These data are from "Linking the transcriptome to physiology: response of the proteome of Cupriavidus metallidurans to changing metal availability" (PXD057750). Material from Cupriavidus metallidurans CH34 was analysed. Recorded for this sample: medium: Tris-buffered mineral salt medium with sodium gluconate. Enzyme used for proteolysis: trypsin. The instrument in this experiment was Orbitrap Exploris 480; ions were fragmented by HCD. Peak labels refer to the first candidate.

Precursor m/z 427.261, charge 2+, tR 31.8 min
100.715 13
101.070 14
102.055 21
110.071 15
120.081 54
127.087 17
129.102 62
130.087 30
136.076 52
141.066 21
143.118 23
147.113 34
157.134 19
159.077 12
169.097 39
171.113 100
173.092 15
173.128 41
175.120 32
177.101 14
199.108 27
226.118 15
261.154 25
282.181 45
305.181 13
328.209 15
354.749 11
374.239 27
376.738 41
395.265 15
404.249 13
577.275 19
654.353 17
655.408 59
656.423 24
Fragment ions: y1 = 147.113 | y2 = 261.154 | y3 = 374.239 | y6 = 655.408 | y6 2+ = 328.209 | y7 2+ = 376.738 | b2 = 199.108 | y1-H2O = 129.102 | y1-NH3 = 130.087 | a2 = 171.113 | internal PAI = 282.181 | internal PAII = 395.265
Sequence: TPPAIINK
Confidence: firm
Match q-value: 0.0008
Source protein: Extra-cytoplasmic Solute Receptor (bug, Q1LSG4)
Stretches of unproven order: P3-I5